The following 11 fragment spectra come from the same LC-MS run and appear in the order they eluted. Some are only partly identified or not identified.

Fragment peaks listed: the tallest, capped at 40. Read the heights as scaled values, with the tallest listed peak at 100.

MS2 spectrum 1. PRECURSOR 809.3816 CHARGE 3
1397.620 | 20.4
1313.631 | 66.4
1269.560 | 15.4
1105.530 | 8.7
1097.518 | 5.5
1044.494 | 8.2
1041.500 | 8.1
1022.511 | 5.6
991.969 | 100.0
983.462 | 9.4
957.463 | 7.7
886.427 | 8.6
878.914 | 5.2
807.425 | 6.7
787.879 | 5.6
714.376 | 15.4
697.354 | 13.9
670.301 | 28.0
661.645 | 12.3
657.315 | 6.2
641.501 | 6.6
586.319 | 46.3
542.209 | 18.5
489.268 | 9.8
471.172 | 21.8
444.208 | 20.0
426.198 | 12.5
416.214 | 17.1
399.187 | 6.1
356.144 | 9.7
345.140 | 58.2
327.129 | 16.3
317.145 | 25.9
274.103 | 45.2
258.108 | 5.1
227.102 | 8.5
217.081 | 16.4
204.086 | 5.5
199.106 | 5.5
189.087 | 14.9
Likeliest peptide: no peptide assigned

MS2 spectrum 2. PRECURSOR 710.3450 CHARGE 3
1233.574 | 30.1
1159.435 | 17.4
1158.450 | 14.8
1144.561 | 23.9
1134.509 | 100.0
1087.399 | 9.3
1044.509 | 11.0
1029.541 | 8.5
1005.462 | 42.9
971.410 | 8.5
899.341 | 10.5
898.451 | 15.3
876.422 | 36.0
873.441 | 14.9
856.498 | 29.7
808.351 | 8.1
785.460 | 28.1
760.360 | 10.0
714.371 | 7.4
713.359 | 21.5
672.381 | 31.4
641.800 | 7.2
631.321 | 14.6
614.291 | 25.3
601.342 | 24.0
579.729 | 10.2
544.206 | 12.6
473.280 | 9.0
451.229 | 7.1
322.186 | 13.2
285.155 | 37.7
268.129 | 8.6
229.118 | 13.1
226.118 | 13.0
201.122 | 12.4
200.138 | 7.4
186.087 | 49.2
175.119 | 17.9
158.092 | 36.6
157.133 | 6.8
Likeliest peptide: C[Carbamidomethyl]THWAEGGMGALALAQAVQR with an M+2 precursor
Certainty: strong, 90%
Calculated mass: 2126.0150 Da
Bonds covered: 9 of 19
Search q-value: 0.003
Interpreted peaks:
1233.574 | 30.1 "?"
1159.435 | 17.4 "?"
1158.450 | 14.8 "b11+"
1144.561 | 23.9 "?"
1134.509 | 100.0 "?"
1087.399 | 9.3 "b10+"
1044.509 | 11.0 "?"
1029.541 | 8.5 "?"
1005.462 | 42.9 "?"
971.410 | 8.5 "?"
899.341 | 10.5 "b8+"
898.451 | 15.3 "?"
876.422 | 36.0 "?"
873.441 | 14.9 "?"
856.498 | 29.7 "y8+"
808.351 | 8.1 "?"
785.460 | 28.1 "y7+"
760.360 | 10.0 "?"
714.371 | 7.4 "?"
713.359 | 21.5 "?"
672.381 | 31.4 "y6+"
641.800 | 7.2 "?"
631.321 | 14.6 "?"
614.291 | 25.3 "?"
601.342 | 24.0 "y5+"
579.729 | 10.2 "b11++"
544.206 | 12.6 "b10++"
473.280 | 9.0 "y4+"
451.229 | 7.1 "?"
322.186 | 13.2 "?"
285.155 | 37.7 "?"
268.129 | 8.6 "?"
229.118 | 13.1 "?"
226.118 | 13.0 "?"
201.122 | 12.4 "?"
200.138 | 7.4 "?"
186.087 | 49.2 "?"
175.119 | 17.9 "y1+"
158.092 | 36.6 "y1-NH3+"
157.133 | 6.8 "?"

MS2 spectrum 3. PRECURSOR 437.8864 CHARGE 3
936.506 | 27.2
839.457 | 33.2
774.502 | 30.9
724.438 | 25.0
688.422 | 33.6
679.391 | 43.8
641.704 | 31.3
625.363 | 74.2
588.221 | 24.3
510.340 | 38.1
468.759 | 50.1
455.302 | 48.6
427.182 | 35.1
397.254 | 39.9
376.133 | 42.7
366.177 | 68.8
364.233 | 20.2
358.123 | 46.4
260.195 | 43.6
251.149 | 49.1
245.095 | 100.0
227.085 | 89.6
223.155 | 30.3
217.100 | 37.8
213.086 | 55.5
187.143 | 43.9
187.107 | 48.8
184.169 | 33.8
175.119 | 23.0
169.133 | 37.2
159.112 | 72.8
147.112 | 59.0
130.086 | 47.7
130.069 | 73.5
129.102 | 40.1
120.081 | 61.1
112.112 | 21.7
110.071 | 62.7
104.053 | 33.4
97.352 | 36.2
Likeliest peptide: [Delta:H(2)C(2)]-MSMPDVDLHLK
Certainty: strong, 85%
Calculated mass: 1310.6363 Da
Bonds covered: 9 of 10
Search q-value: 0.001
Interpreted peaks:
936.506 | 27.2 "y8+"
839.457 | 33.2 "y7+"
774.502 | 30.9 "?"
724.438 | 25.0 "y6+"
688.422 | 33.6 "?"
679.391 | 43.8 "?"
641.704 | 31.3 "?"
625.363 | 74.2 "y5+"
588.221 | 24.3 "b5+"
510.340 | 38.1 "y4+"
468.759 | 50.1 "y8++"
455.302 | 48.6 "?"
427.182 | 35.1 "int. PDVD"
397.254 | 39.9 "y3+"
376.133 | 42.7 "b3+"
366.177 | 68.8 "int. DLH"
364.233 | 20.2 "int. LHL"
358.123 | 46.4 "b3-H2O+"
260.195 | 43.6 "y2+"
251.149 | 49.1 "int. LH"
245.095 | 100.0 "b2+"
227.085 | 89.6 "b2-H2O+"
223.155 | 30.3 "int. LH-CO"
217.100 | 37.8 "a2+"
213.086 | 55.5 "int. PD"
187.143 | 43.9 "?"
187.107 | 48.8 "?"
184.169 | 33.8 "?"
175.119 | 23.0 "?"
169.133 | 37.2 "?"
159.112 | 72.8 "?"
147.112 | 59.0 "y1+"
130.086 | 47.7 "y1-NH3+"
130.069 | 73.5 "a1+"
129.102 | 40.1 "y1-H2O+"
120.081 | 61.1 "?"
112.112 | 21.7 "?"
110.071 | 62.7 "imm H"
104.053 | 33.4 "imm M"
97.352 | 36.2 "?"

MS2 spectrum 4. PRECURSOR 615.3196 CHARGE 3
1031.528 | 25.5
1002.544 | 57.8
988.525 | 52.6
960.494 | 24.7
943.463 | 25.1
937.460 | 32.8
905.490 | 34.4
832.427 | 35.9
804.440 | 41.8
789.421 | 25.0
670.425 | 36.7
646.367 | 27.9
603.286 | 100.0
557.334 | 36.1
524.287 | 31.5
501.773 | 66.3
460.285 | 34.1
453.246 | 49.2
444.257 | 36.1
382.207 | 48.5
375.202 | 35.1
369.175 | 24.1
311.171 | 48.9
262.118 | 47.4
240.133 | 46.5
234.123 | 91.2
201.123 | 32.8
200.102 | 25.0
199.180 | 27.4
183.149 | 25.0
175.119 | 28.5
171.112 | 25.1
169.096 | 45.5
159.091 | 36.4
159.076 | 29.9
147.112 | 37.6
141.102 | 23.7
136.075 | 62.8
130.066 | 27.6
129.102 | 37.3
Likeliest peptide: NFINNPLAQADWAAK[Carbamyl]K
Certainty: strong, 90%
Calculated mass: 1842.9377 Da
Bonds covered: 9 of 15
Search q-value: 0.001
Interpreted peaks:
1031.528 | 25.5 "y9+"
1002.544 | 57.8 "?"
988.525 | 52.6 "?"
960.494 | 24.7 "y8+"
943.463 | 25.1 "y8-NH3+"
937.460 | 32.8 "?"
905.490 | 34.4 "?"
832.427 | 35.9 "y7+"
804.440 | 41.8 "?"
789.421 | 25.0 "?"
670.425 | 36.7 "?"
646.367 | 27.9 "y5+"
603.286 | 100.0 "b5+"
557.334 | 36.1 "?"
524.287 | 31.5 "?"
501.773 | 66.3 "?"
460.285 | 34.1 "y4+"
453.246 | 49.2 "?"
444.257 | 36.1 "?"
382.207 | 48.5 "?"
375.202 | 35.1 "b3+"
369.175 | 24.1 "?"
311.171 | 48.9 "?"
262.118 | 47.4 "b2+"
240.133 | 46.5 "?"
234.123 | 91.2 "a2+"
201.123 | 32.8 "?"
200.102 | 25.0 "?"
199.180 | 27.4 "?"
183.149 | 25.0 "?"
175.119 | 28.5 "?"
171.112 | 25.1 "?"
169.096 | 45.5 "?"
159.091 | 36.4 "imm W"
159.076 | 29.9 "?"
147.112 | 37.6 "y1+"
141.102 | 23.7 "?"
136.075 | 62.8 "?"
130.066 | 27.6 "?"
129.102 | 37.3 "y1-H2O+"

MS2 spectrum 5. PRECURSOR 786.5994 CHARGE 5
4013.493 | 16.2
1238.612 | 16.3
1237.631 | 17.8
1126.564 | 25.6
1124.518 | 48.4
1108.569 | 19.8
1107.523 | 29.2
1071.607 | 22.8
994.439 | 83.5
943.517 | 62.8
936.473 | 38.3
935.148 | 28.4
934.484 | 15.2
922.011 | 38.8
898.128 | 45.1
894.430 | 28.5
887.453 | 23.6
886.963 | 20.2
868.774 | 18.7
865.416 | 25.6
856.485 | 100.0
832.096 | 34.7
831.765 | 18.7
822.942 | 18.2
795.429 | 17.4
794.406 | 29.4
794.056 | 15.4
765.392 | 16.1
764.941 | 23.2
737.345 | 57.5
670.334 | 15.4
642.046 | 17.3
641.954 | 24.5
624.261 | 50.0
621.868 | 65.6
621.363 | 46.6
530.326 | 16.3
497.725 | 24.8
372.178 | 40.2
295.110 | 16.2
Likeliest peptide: LHDEEIQELQAQIQDQHVQIDMDVSKPDLTAALR with an M+2 precursor
Certainty: strong, 85%
Calculated mass: 3925.9480 Da
Bonds covered: 13 of 33
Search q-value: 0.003
Interpreted peaks:
4013.493 | 16.2 "?"
1238.612 | 16.3 "y22-NH3++"
1237.631 | 17.8 "?"
1126.564 | 25.6 "y20++"
1124.518 | 48.4 "?"
1108.569 | 19.8 "?"
1107.523 | 29.2 "b9+"
1071.607 | 22.8 "y10+"
994.439 | 83.5 "b8+"
943.517 | 62.8 "?"
936.473 | 38.3 "?"
935.148 | 28.4 "?"
934.484 | 15.2 "?"
922.011 | 38.8 "?"
898.128 | 45.1 "y24+++"
894.430 | 28.5 "?"
887.453 | 23.6 "?"
886.963 | 20.2 "y16++"
868.774 | 18.7 "?"
865.416 | 25.6 "b7+"
856.485 | 100.0 "y8+"
832.096 | 34.7 "y22+++ iso1"
831.765 | 18.7 "y22+++"
822.942 | 18.2 "y15++"
795.429 | 17.4 "?"
794.406 | 29.4 "?"
794.056 | 15.4 "y21+++"
765.392 | 16.1 "b13-H2O++"
764.941 | 23.2 "?"
737.345 | 57.5 "b6+"
670.334 | 15.4 "?"
642.046 | 17.3 "?"
641.954 | 24.5 "?"
624.261 | 50.0 "b5+"
621.868 | 65.6 "?"
621.363 | 46.6 "?"
530.326 | 16.3 "?"
497.725 | 24.8 "b8++"
372.178 | 40.2 "int. EEI"
295.110 | 16.2 "?"

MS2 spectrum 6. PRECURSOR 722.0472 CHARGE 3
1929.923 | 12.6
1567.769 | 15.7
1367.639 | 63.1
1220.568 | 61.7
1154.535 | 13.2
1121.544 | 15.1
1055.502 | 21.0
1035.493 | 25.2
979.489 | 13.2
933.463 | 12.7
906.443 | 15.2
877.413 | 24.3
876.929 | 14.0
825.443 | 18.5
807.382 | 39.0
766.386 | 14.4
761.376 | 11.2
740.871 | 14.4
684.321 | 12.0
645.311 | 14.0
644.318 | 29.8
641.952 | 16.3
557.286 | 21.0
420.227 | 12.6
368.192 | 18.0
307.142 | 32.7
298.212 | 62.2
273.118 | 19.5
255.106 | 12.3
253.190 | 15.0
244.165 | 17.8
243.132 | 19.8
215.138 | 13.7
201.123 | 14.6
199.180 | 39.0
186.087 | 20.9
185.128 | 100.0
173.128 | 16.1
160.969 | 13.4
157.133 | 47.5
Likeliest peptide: LALIGQSLFGQEVYSHLC[Carbamidomethyl]K with an M+1 precursor
Certainty: very strong, 99%
Calculated mass: 2162.1194 Da
Bonds covered: 14 of 18
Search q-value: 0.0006
Interpreted peaks:
1929.923 | 12.6 "?"
1567.769 | 15.7 "y13+"
1367.639 | 63.1 "y11+"
1220.568 | 61.7 "y10+"
1154.535 | 13.2 "?"
1121.544 | 15.1 "?"
1055.502 | 21.0 "?"
1035.493 | 25.2 "y8+"
979.489 | 13.2 "?"
933.463 | 12.7 "y16++"
906.443 | 15.2 "y7+"
877.413 | 24.3 "?"
876.929 | 14.0 "y15++"
825.443 | 18.5 "?"
807.382 | 39.0 "y6+"
766.386 | 14.4 "?"
761.376 | 11.2 "?"
740.871 | 14.4 "y12++"
684.321 | 12.0 "y11++"
645.311 | 14.0 "?"
644.318 | 29.8 "y5+"
641.952 | 16.3 "?"
557.286 | 21.0 "y4+"
420.227 | 12.6 "y3+"
368.192 | 18.0 "?"
307.142 | 32.7 "y2+"
298.212 | 62.2 "b3+"
273.118 | 19.5 "int. GQS"
255.106 | 12.3 "int. GQS-H2O"
253.190 | 15.0 "?"
244.165 | 17.8 "?"
243.132 | 19.8 "?"
215.138 | 13.7 "?"
201.123 | 14.6 "int. SL"
199.180 | 39.0 "?"
186.087 | 20.9 "int. GQ"
185.128 | 100.0 "b2+"
173.128 | 16.1 "int. SL-CO"
160.969 | 13.4 "?"
157.133 | 47.5 "a2+"

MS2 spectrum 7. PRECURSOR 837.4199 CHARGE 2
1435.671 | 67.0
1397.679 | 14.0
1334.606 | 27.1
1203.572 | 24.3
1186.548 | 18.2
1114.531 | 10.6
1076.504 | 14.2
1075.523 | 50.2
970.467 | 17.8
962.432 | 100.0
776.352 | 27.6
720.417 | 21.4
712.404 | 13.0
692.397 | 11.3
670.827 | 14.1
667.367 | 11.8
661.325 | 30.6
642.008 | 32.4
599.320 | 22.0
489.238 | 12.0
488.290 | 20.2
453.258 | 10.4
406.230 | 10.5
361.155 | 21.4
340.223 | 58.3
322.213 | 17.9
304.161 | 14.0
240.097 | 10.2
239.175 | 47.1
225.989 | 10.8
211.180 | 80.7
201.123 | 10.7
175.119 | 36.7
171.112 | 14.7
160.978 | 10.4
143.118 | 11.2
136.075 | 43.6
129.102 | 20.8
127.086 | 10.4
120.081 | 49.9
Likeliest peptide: [Delta:H(2)C(2)]-LVTMQIWDTAGQER
Certainty: strong, 85%
Calculated mass: 1672.8243 Da
Bonds covered: 10 of 13
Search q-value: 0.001
Interpreted peaks:
1435.671 | 67.0 "y12+"
1397.679 | 14.0 "?"
1334.606 | 27.1 "y11+"
1203.572 | 24.3 "y10+"
1186.548 | 18.2 "y10-NH3+"
1114.531 | 10.6 "?"
1076.504 | 14.2 "?"
1075.523 | 50.2 "y9+"
970.467 | 17.8 "?"
962.432 | 100.0 "y8+"
776.352 | 27.6 "y7+"
720.417 | 21.4 "?"
712.404 | 13.0 "b6+"
692.397 | 11.3 "?"
670.827 | 14.1 "?"
667.367 | 11.8 "?"
661.325 | 30.6 "y6+"
642.008 | 32.4 "?"
599.320 | 22.0 "b5+"
489.238 | 12.0 "y4+"
488.290 | 20.2 "?"
453.258 | 10.4 "b4-H2O+"
406.230 | 10.5 "?"
361.155 | 21.4 "int. TMQ"
340.223 | 58.3 "b3+"
322.213 | 17.9 "b3-H2O+"
304.161 | 14.0 "y2+"
240.097 | 10.2 "?"
239.175 | 47.1 "b2+"
225.989 | 10.8 "?"
211.180 | 80.7 "a2+"
201.123 | 10.7 "int. VT"
175.119 | 36.7 "y1+"
171.112 | 14.7 "?"
160.978 | 10.4 "?"
143.118 | 11.2 "?"
136.075 | 43.6 "?"
129.102 | 20.8 "?"
127.086 | 10.4 "?"
120.081 | 49.9 "?"

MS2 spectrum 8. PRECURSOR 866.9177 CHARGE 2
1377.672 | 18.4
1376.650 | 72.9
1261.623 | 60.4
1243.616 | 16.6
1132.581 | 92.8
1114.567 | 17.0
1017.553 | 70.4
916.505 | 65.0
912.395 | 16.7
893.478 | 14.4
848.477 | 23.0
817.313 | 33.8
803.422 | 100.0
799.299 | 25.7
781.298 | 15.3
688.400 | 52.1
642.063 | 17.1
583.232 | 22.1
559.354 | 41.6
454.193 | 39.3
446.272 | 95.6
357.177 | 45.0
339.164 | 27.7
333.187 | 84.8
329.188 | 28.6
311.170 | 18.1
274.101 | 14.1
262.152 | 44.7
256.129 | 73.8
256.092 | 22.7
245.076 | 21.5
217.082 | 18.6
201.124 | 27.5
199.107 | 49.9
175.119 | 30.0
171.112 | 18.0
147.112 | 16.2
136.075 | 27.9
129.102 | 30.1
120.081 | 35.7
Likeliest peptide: [Formyl]-GLGTDEDTLDEILASR
Certainty: strong, 85%
Calculated mass: 1731.8163 Da
Bonds covered: 14 of 15
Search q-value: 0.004
Interpreted peaks:
1377.672 | 18.4 "?"
1376.650 | 72.9 "y12+"
1261.623 | 60.4 "y11+"
1243.616 | 16.6 "y11-H2O+"
1132.581 | 92.8 "y10+"
1114.567 | 17.0 "y10-H2O+"
1017.553 | 70.4 "y9+"
916.505 | 65.0 "y8+"
912.395 | 16.7 "b9-H2O+"
893.478 | 14.4 "?"
848.477 | 23.0 "?"
817.313 | 33.8 "b8+"
803.422 | 100.0 "y7+"
799.299 | 25.7 "?"
781.298 | 15.3 "?"
688.400 | 52.1 "y6+"
642.063 | 17.1 "?"
583.232 | 22.1 "b6-H2O+"
559.354 | 41.6 "y5+"
454.193 | 39.3 "b5-H2O+"
446.272 | 95.6 "y4+"
357.177 | 45.0 "b4+"
339.164 | 27.7 "b4-H2O+"
333.187 | 84.8 "y3+"
329.188 | 28.6 "?"
311.170 | 18.1 "?"
274.101 | 14.1 "int. GTD"
262.152 | 44.7 "y2+"
256.129 | 73.8 "b3+"
256.092 | 22.7 "int. GTD-H2O"
245.076 | 21.5 "int. DE"
217.082 | 18.6 "int. TD"
201.124 | 27.5 "?"
199.107 | 49.9 "b2+"
175.119 | 30.0 "y1+"
171.112 | 18.0 "a2+"
147.112 | 16.2 "?"
136.075 | 27.9 "?"
129.102 | 30.1 "?"
120.081 | 35.7 "?"

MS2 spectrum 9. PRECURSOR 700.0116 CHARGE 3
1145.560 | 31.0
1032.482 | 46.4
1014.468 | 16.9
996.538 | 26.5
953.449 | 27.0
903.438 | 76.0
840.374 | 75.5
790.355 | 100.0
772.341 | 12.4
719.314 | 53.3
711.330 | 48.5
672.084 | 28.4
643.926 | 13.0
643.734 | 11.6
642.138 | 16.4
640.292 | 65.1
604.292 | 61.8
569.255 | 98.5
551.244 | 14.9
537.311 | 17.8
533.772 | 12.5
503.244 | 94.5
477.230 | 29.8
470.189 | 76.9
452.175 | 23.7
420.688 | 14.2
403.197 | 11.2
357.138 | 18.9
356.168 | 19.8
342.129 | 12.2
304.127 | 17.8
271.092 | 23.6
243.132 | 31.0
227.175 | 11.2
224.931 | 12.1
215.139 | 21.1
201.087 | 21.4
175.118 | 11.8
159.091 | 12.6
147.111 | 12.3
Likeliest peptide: [Delta:H(2)C(2)]-EDAQVAAEILEIADTPSGDK
Certainty: strong, 90%
Calculated mass: 2097.0114 Da
Bonds covered: 15 of 19
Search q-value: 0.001
Interpreted peaks:
1145.560 | 31.0 "y11+"
1032.482 | 46.4 "y10+"
1014.468 | 16.9 "y10-H2O+"
996.538 | 26.5 "?"
953.449 | 27.0 "b9+"
903.438 | 76.0 "y9+"
840.374 | 75.5 "b8+"
790.355 | 100.0 "y8+"
772.341 | 12.4 "y8-H2O+"
719.314 | 53.3 "y7+"
711.330 | 48.5 "b7+"
672.084 | 28.4 "?"
643.926 | 13.0 "?"
643.734 | 11.6 "?"
642.138 | 16.4 "?"
640.292 | 65.1 "b6+"
604.292 | 61.8 "y6+"
569.255 | 98.5 "b5+"
551.244 | 14.9 "b5-H2O+"
537.311 | 17.8 "?"
533.772 | 12.5 "?"
503.244 | 94.5 "y5+"
477.230 | 29.8 "?"
470.189 | 76.9 "b4+"
452.175 | 23.7 "b4-H2O+"
420.688 | 14.2 "?"
403.197 | 11.2 "?"
357.138 | 18.9 "int. PSGD"
356.168 | 19.8 "?"
342.129 | 12.2 "b3+"
304.127 | 17.8 "?"
271.092 | 23.6 "b2+"
243.132 | 31.0 "int. EI"
227.175 | 11.2 "int. IL"
224.931 | 12.1 "?"
215.139 | 21.1 "int. EI-CO"
201.087 | 21.4 "int. AE"
175.118 | 11.8 "?"
159.091 | 12.6 "?"
147.111 | 12.3 "y1+"

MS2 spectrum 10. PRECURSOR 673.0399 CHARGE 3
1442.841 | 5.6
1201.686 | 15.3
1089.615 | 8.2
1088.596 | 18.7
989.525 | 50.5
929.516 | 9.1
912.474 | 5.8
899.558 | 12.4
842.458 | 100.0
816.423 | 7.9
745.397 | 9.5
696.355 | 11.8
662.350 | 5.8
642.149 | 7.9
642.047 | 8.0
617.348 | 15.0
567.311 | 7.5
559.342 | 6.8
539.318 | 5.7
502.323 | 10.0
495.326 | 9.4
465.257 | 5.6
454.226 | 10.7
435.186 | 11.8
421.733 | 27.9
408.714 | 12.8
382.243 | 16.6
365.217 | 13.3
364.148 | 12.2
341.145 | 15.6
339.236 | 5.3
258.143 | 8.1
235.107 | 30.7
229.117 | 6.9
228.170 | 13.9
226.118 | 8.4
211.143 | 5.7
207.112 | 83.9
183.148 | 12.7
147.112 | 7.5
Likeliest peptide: no confident match

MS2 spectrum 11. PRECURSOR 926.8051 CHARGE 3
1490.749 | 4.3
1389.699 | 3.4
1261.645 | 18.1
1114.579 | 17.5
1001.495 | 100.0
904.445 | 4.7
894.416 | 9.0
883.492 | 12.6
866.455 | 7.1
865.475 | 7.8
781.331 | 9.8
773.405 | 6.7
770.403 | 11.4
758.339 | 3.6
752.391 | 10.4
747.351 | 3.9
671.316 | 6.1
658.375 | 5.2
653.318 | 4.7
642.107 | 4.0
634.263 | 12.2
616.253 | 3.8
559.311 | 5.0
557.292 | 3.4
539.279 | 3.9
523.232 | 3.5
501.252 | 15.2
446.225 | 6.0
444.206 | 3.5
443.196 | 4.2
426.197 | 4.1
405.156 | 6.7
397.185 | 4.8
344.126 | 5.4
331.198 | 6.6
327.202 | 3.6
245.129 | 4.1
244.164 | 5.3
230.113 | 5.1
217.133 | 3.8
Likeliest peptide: SVGAELNVLPFC[Carbamidomethyl]TQFIPMDVIDSPK with an M+1 precursor
Certainty: very strong, 99%
Calculated mass: 2776.3816 Da
Bonds covered: 16 of 24
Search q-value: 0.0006
Interpreted peaks:
1490.749 | 4.3 "y13+"
1389.699 | 3.4 "y12+"
1261.645 | 18.1 "y11+"
1114.579 | 17.5 "y10+"
1001.495 | 100.0 "y9+"
904.445 | 4.7 "y8+"
894.416 | 9.0 "?"
883.492 | 12.6 "b9+"
866.455 | 7.1 "b9-NH3+"
865.475 | 7.8 "b9-H2O+"
781.331 | 9.8 "int. PFC[Carbamidomethyl]TQF"
773.405 | 6.7 "y7+"
770.403 | 11.4 "b8+"
758.339 | 3.6 "?"
752.391 | 10.4 "b8-H2O+"
747.351 | 3.9 "?"
671.316 | 6.1 "?"
658.375 | 5.2 "y6+"
653.318 | 4.7 "b7-H2O+"
642.107 | 4.0 "?"
634.263 | 12.2 "int. PFC[Carbamidomethyl]TQ"
616.253 | 3.8 "?"
559.311 | 5.0 "y5+"
557.292 | 3.4 "b6+"
539.279 | 3.9 "b6-H2O+"
523.232 | 3.5 "?"
501.252 | 15.2 "y9++"
446.225 | 6.0 "y4+"
444.206 | 3.5 "b5+"
443.196 | 4.2 "int. PMDV"
426.197 | 4.1 "b5-H2O+"
405.156 | 6.7 "int. PFC[Carbamidomethyl]"
397.185 | 4.8 "?"
344.126 | 5.4 "int. PMD"
331.198 | 6.6 "y3+"
327.202 | 3.6 "int. LNV"
245.129 | 4.1 "int. PF"
244.164 | 5.3 "y2+"
230.113 | 5.1 "int. TQ"
217.133 | 3.8 "int. PF-CO"

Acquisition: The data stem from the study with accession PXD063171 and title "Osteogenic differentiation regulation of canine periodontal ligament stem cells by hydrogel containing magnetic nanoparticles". Sampled organism(s): Canis lupus lupus. Proteolysis was carried out with trypsin. MS used: Q Exactive.